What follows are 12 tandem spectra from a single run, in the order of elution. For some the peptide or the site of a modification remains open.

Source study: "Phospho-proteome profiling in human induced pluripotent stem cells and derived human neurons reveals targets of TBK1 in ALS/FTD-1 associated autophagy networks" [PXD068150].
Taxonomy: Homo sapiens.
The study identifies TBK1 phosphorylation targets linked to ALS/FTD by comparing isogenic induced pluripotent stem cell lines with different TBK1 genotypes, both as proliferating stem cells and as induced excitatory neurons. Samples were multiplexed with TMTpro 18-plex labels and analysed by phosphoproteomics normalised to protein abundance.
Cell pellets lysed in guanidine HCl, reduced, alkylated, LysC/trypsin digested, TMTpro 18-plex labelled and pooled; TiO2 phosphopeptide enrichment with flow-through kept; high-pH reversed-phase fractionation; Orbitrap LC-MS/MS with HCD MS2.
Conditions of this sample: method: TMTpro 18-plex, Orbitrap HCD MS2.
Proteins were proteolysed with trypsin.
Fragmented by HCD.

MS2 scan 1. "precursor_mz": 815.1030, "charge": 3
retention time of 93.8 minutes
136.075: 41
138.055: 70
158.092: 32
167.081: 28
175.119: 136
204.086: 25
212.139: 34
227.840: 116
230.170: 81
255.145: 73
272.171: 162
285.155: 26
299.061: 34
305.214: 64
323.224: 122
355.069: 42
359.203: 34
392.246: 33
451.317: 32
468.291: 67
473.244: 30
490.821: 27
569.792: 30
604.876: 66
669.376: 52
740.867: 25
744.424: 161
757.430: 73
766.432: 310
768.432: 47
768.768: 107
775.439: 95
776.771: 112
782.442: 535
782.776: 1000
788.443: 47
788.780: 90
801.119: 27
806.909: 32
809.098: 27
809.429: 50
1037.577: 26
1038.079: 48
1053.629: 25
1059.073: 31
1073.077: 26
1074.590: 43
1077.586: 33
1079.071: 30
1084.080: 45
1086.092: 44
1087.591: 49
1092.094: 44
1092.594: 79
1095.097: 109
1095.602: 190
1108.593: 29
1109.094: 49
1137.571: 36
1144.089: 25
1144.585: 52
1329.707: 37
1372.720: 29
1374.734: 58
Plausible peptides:
1. [+304.2071]-SVGK[+304.2071]VEPSSQS[+79.9663]PGRSPR | medium
2. [+304.2071]-SVGK[+304.2071]VEPSS[+79.9663]QSPGRSPR | very low
3. [+304.2071]-SVGK[+304.2071]VEPS[+79.9663]SQSPGRSPR | very low
Localization is not certain.
Identified fragments (best match): 158.092 [y1-NH3], 175.119 [y1], 255.145 [y2-NH3], 272.171 [y2], 305.214 [intact tag], 359.203 [y3], 392.246 [b1], 490.821 [b4++], 604.876 [b6++], 669.376 [y6], 782.442 [precursor-H3PO4+++], 782.776 [precursor-H3PO4+++ M+1], 809.098 [precursor-H2O+++], 809.429 [precursor-NH3+++], 1037.577 [b15-H3PO4++], 1038.079 [b15-H3PO4++ M+1], 1137.571 [y11-H3PO4]

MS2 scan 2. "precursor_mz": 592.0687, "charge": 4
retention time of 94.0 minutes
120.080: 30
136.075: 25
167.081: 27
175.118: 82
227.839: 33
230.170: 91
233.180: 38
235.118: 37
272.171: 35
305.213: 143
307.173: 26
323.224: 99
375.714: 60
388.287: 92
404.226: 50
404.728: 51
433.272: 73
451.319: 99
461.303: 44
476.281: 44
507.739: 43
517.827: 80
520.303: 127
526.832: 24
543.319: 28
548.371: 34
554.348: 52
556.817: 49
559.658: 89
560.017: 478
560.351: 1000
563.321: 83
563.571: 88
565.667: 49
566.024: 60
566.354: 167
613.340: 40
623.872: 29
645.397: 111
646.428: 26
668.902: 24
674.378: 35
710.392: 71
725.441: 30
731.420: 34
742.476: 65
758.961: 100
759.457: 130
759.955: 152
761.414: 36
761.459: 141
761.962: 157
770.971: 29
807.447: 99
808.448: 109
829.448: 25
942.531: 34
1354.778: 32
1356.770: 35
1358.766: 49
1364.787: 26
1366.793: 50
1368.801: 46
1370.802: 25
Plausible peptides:
1. [+304.2071]-QSPGSTS[+79.9663]PK[+304.2071]PPHTLSR | medium
2. [+304.2071]-QSPGST[+79.9663]SPK[+304.2071]PPHTLSR | very low
Localization is not certain.
Identified fragments (best match): 175.118 [y1], 305.213 [intact tag], 307.173 [y5++], 404.226 [y7++], 404.728 [y7++ M+1], 433.272 [b1], 476.281 [y4], 520.303 [b2], 613.340 [y5], 668.902 [y9++], 674.378 [b4], 710.392 [y6], 761.414 [b5], 807.447 [y7]

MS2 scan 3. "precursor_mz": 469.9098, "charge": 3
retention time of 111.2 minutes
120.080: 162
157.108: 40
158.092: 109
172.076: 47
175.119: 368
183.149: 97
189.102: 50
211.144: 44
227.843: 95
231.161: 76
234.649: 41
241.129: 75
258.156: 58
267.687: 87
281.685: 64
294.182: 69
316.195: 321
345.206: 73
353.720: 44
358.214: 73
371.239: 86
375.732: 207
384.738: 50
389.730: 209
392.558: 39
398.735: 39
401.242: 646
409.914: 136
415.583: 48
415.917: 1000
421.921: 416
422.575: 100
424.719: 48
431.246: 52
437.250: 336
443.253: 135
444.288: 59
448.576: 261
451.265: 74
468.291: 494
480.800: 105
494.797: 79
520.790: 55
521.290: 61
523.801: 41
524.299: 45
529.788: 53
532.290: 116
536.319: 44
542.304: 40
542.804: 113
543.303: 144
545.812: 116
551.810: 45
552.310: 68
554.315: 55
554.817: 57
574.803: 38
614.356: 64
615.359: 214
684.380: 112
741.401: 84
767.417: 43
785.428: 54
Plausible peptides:
1. [+304.2071]-RTS[+79.9663]FPLM[+15.9949]R | fairly high
2. [+304.2071]-RT[+79.9663]SFPLM[+15.9949]R | very low
Localization is not certain.
Identified fragments (best match): 120.080 [F immonium], 157.108 [y1-H2O], 158.092 [y1-NH3], 175.119 [y1], 231.161 [b1++], 258.156 [y2-CH4SO], 281.685 [b2++], 316.195 [b3-H3PO4++], 358.214 [internal-FPL], 371.239 [y3-CH4SO], 389.730 [b4-H3PO4++], 437.250 [precursor-H3PO4+++], 448.576 [precursor-CH4SO+++], 468.291 [y4-CH4SO], 494.797 [b6-H3PO4++], 532.290 [y4], 615.359 [y5-CH4SO]

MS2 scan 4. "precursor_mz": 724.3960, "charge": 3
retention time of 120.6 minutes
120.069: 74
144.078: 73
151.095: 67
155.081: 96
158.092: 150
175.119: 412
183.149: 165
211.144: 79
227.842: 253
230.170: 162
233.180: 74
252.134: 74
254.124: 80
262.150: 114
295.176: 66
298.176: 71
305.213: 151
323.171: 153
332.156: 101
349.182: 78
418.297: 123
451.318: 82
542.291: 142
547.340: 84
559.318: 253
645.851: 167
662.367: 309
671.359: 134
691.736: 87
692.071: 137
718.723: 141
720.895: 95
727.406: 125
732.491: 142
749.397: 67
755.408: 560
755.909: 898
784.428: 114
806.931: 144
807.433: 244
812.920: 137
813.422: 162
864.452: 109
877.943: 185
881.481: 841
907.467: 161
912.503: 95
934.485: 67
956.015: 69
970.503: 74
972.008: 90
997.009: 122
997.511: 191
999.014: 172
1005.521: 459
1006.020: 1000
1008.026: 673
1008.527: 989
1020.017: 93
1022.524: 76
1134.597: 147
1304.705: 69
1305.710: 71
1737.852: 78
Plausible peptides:
1. [+304.2071]-IEDSTGLNRPGPAPLSSR | high
Identified fragments: 158.092 [y1-NH3], 175.119 [y1], 252.134 [internal-PGP], 262.150 [y2], 298.176 [internal-PLS], 305.213 [intact tag], 323.171 [internal-PGPA], 332.156 [y3-NH3], 349.182 [y3], 418.297 [b1], 542.291 [y5-NH3], 547.340 [b2], 559.318 [y5], 645.851 [b9++], 662.367 [b3], 718.723 [precursor-NH3+++], 727.406 [y7], 749.397 [b4], 755.408 [y15++], 755.909 [y15++ M+1], 784.428 [y8], 806.931 [b13++], 807.433 [b13++ M+1], 812.920 [y16++], 813.422 [y16++ M+1], 864.452 [y9-NH3], 881.481 [y9], 907.467 [b6], 1134.597 [b8], 1304.705 [y13-NH3], 1305.710 [y13-NH3 M+1]

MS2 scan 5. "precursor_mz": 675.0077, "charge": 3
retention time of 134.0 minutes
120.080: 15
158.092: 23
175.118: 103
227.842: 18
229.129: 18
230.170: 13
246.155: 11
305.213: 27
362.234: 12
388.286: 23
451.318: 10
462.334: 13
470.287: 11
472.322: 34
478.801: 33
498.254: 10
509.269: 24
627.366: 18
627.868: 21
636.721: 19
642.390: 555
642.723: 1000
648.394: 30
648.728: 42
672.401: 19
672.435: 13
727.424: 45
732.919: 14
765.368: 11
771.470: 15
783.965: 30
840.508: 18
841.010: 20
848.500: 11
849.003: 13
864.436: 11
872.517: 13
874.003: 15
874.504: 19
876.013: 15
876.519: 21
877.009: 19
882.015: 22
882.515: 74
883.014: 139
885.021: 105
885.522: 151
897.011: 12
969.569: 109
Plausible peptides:
1. [+304.2071]-GM[+15.9949]PPGGGGEVVFSC[+57.0215]PVR | fairly high
Identified fragments: 120.080 [F immonium], 158.092 [y1-NH3], 175.118 [y1], 305.213 [intact tag], 362.234 [b1], 509.269 [b2], 765.368 [y6], 864.436 [y7]

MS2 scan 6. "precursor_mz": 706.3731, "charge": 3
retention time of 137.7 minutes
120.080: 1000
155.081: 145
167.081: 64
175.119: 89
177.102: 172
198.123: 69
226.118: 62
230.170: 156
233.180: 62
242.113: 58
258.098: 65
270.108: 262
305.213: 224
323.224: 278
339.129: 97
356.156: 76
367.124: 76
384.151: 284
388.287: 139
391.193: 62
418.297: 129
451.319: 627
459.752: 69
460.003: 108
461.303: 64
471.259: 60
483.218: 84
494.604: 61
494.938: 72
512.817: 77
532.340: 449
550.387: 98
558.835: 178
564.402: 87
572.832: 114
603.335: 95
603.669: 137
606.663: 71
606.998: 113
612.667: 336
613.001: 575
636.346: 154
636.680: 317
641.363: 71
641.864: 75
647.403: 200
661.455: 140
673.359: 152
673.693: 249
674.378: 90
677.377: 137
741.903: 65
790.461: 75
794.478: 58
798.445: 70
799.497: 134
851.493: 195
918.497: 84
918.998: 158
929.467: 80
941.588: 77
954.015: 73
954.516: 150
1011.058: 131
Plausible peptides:
1. [+304.2071]-INPPSSGGTSSS[+79.9663]PIK[+304.2071] | very low
2. [+304.2071]-INPPS[+79.9663]SGGTSSSPIK[+304.2071] | very low
3. [+304.2071]-INPPSS[+79.9663]GGTSSSPIK[+304.2071] | very low
4. [+304.2071]-INPPSSGGTS[+79.9663]SSPIK[+304.2071] | very low
Localization is not certain.
Identified fragments (best match): 305.213 [intact tag], 418.297 [b1], 451.319 [y1], 532.340 [b2], 564.402 [y2], 661.455 [y3]

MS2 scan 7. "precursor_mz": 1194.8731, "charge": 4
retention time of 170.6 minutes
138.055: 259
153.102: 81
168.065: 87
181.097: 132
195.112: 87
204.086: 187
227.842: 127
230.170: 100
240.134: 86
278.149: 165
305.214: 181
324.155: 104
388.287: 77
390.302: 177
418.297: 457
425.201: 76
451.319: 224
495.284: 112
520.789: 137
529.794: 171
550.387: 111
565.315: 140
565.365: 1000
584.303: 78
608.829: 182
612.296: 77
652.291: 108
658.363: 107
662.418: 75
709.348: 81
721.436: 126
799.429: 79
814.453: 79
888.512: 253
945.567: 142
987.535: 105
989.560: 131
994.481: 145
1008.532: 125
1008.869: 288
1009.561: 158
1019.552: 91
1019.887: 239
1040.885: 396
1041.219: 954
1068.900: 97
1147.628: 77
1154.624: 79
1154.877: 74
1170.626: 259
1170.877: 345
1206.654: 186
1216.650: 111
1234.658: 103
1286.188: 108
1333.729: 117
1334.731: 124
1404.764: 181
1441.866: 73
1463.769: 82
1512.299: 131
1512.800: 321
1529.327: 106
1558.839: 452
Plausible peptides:
1. [+304.2071]-IFPPETSASVAAT[+79.9663]PPPSTASAPAAVNSSASADK[+304.2071]PLSNM[+15.9949]K[+304.2071] | medium
2. [+304.2071]-IFPPETS[+79.9663]ASVAATPPPSTASAPAAVNSSASADK[+304.2071]PLSNM[+15.9949]K[+304.2071] | very low
Localization is not certain.
Identified fragments (best match): 195.112 [internal-PP], 240.134 [internal-APA], 305.214 [intact tag], 324.155 [internal-PPE], 390.302 [a1], 418.297 [b1], 425.201 [internal-PPET], 451.319 [y1], 565.365 [b2], 662.418 [b3], 721.436 [y7++], 799.429 [y4], 888.512 [b5], 945.567 [y6-CH4SO], 989.560 [b6], 1008.532 [y25+++], 1008.869 [y25+++ M+1], 1009.561 [y6], 1040.885 [y26+++], 1041.219 [y26+++ M+1], 1147.628 [b8], 1206.654 [y18++], 1216.650 [b9-H2O], 1234.658 [b9], 1333.729 [b10], 1334.731 [b10 M+1], 1404.764 [b11], 1441.866 [y7], 1463.769 [y24++], 1512.299 [y25++], 1512.800 [y25++ M+1], 1558.839 [b13-H3PO4]

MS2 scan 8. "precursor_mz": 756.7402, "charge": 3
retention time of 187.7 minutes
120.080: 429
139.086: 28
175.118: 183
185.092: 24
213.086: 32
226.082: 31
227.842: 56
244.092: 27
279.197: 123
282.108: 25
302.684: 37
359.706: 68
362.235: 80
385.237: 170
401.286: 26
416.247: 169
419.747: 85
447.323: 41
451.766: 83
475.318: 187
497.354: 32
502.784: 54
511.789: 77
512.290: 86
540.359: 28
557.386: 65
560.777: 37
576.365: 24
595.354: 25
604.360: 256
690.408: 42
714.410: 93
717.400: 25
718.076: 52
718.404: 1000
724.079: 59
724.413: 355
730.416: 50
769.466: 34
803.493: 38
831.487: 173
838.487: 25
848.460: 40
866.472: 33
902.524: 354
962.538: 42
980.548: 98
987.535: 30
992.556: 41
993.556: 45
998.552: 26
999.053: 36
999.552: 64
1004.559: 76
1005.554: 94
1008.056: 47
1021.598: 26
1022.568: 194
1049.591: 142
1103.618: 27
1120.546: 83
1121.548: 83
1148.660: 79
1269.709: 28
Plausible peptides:
1. [+304.2071]-GIENLAFVPSS[+79.9663]PDILRR | high
Identified fragments: 120.080 [F immonium], 175.118 [y1], 185.092 [internal-PS], 213.086 [internal-PD], 226.082 [internal-EN-H2O], 244.092 [internal-EN], 279.197 [y4++], 362.235 [b1], 385.237 [y6++], 419.747 [y7-H3PO4++], 447.323 [a2], 475.318 [b2], 511.789 [y9-H3PO4++], 512.290 [y9-H3PO4++ M+1], 540.359 [y4-NH3], 557.386 [y4], 560.777 [y9++], 576.365 [a3], 595.354 [internal-PDILR], 604.360 [b3], 690.408 [a4], 718.404 [b4], 724.079 [precursor-H3PO4+++], 769.466 [y6], 803.493 [a5], 831.487 [b5], 838.487 [y7-H3PO4], 848.460 [y15-H3PO4++], 902.524 [b6], 998.552 [b16-H3PO4++], 999.053 [b16-H3PO4++ M+1], 999.552 [b16-H3PO4++ M+2], 1021.598 [a7], 1022.568 [y9-H3PO4], 1049.591 [b7], 1120.546 [y9], 1121.548 [y9 M+1], 1148.660 [b8]

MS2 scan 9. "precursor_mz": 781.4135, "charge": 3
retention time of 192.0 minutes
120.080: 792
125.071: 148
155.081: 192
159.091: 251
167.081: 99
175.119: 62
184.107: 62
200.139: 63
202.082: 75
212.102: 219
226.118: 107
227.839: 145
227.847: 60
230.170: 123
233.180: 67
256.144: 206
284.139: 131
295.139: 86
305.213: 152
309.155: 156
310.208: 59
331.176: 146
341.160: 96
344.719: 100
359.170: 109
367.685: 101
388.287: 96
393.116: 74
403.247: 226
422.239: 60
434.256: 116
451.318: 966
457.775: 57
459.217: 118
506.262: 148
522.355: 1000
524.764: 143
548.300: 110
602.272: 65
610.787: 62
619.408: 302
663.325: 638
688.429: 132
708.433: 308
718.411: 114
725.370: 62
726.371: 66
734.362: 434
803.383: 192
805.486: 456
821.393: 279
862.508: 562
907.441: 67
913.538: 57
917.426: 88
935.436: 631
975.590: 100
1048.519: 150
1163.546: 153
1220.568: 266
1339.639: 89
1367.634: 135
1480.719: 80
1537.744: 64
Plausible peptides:
1. [+304.2071]-ENDASNIDGFLGPWAK[+304.2071] | high
Identified fragments: 120.080 [F immonium], 155.081 [internal-GP], 159.091 [W immonium], 202.082 [internal-SN], 256.144 [internal-PW-CO], 284.139 [internal-PW], 305.213 [intact tag], 341.160 [internal-GPW], 403.247 [y4++], 434.256 [b1], 451.318 [y1], 522.355 [y2], 548.300 [b2], 663.325 [b3], 708.433 [y3], 734.362 [b4], 803.383 [b5-H2O], 805.486 [y4], 821.393 [b5], 862.508 [y5], 907.441 [a6], 917.426 [b6-H2O], 935.436 [b6], 975.590 [y6], 1048.519 [b7], 1163.546 [b8], 1220.568 [b9], 1339.639 [a10], 1367.634 [b10], 1480.719 [b11], 1537.744 [b12]

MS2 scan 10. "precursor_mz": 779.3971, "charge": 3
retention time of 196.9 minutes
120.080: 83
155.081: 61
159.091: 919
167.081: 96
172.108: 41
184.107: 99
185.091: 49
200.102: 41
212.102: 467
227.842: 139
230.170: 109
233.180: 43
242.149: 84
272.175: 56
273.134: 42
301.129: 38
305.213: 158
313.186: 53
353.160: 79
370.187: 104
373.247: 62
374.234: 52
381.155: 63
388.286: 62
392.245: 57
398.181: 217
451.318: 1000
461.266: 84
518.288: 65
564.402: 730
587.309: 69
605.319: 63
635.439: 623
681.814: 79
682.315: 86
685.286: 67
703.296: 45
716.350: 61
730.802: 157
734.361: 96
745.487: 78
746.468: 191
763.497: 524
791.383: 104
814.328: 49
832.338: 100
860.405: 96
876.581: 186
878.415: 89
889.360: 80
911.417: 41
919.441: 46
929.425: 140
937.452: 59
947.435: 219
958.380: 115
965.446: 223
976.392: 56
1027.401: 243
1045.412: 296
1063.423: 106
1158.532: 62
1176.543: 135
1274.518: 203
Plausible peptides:
1. [+304.2071]-SS[+79.9663]GSEGSSPNWLQALK[+304.2071] | fairly high
2. [+304.2071]-S[+79.9663]SGSEGSSPNWLQALK[+304.2071] | very low
Localization is not certain.
Identified fragments (best match): 159.091 [W immonium], 167.081 [internal-SP-H2O], 172.108 [internal-QA-CO], 184.107 [internal-PN-CO], 185.091 [internal-SP], 200.102 [internal-QA], 212.102 [internal-PN], 242.149 [internal-LQ], 273.134 [internal-NW-CO], 301.129 [internal-NW], 305.213 [intact tag], 313.186 [internal-LQA], 392.245 [b1], 398.181 [internal-PNW], 451.318 [y1], 461.266 [b2-H3PO4], 518.288 [b3-H3PO4], 564.402 [y2], 605.319 [b4-H3PO4], 635.439 [y3], 685.286 [b4-H2O], 703.296 [b4], 734.361 [b5-H3PO4], 745.487 [y4-H2O], 746.468 [y4-NH3], 763.497 [y4], 791.383 [b6-H3PO4], 814.328 [b5-H2O], 832.338 [b5], 876.581 [y5], 878.415 [b7-H3PO4], 889.360 [b6], 958.380 [b7-H2O], 965.446 [b8-H3PO4], 976.392 [b7], 1045.412 [b8-H2O], 1063.423 [b8], 1176.543 [b10-H3PO4], 1274.518 [b10]

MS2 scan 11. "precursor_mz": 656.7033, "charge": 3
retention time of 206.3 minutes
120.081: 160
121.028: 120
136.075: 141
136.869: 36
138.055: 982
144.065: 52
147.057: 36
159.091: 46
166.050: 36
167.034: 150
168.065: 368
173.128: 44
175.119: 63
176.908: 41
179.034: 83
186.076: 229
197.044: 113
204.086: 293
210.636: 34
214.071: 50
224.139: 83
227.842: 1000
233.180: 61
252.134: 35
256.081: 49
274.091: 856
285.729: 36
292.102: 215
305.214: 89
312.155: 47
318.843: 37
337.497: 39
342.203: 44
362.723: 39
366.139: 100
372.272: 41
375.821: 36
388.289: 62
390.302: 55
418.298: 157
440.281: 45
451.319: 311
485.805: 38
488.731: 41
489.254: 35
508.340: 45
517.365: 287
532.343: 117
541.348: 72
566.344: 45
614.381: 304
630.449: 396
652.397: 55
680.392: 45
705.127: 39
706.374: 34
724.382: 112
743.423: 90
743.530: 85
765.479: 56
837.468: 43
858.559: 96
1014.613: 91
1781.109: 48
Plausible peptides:
1. [+304.2071]-IVLLDS[+79.9663]SLEYK[+304.2071] | low
2. [+304.2071]-IVLLDSS[+79.9663]LEYK[+304.2071] | low
Localization is not certain.
Identified fragments (best match): 136.075 [Y immonium], 305.214 [intact tag], 342.203 [internal-LLD], 390.302 [a1], 418.298 [b1], 451.319 [y1], 517.365 [b2], 614.381 [y2], 630.449 [b3], 743.423 [y3], 743.530 [b4], 858.559 [b5], 1014.613 [b7-H3PO4]

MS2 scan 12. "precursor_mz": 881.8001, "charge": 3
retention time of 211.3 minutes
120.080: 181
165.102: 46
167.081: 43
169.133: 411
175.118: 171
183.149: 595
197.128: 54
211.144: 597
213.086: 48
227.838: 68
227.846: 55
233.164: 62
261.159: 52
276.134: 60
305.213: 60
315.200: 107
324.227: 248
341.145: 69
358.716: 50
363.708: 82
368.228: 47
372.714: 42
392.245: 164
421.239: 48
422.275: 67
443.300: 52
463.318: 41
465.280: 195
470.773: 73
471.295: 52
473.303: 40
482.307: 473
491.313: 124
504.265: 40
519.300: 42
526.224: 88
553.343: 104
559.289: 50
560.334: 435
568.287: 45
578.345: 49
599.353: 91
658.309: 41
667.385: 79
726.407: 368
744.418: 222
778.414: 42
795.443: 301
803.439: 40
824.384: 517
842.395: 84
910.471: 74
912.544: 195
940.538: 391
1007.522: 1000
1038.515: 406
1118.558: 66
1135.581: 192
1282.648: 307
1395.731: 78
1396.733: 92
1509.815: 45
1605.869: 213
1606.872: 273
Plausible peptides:
1. [+304.2071]-SVS[+79.9663]PSPVPLLFQPDQNAPPIR | high
Identified fragments: 120.080 [F immonium], 169.133 [internal-PV-CO], 175.118 [y1], 183.149 [internal-PL-CO], 197.128 [internal-PV], 211.144 [internal-PL], 213.086 [internal-PD], 233.164 [internal-LF-CO], 261.159 [internal-LF], 276.134 [internal-FQ], 305.213 [intact tag], 324.227 [internal-PLL], 341.145 [internal-QPD], 368.228 [y3-NH3], 392.245 [b1], 463.318 [a2], 465.280 [y4-NH3], 471.295 [internal-PLLF], 473.303 [b2-H2O], 482.307 [y4], 491.313 [b2], 504.265 [y9++], 526.224 [internal-PDQNA], 553.343 [y5], 559.289 [y10-H2O++], 560.334 [b3-H3PO4], 599.353 [internal-PLLFQ], 658.309 [b3], 667.385 [y6], 744.418 [b5-H3PO4], 778.414 [y7-NH3], 795.443 [y7], 803.439 [y14++], 824.384 [b5-H2O], 842.395 [b5], 910.471 [y8], 940.538 [b7-H3PO4], 1007.522 [y9], 1038.515 [b7], 1118.558 [y10-NH3], 1282.648 [y11], 1395.731 [y12], 1396.733 [y12 M+1], 1605.869 [y14], 1606.872 [y14 M+1]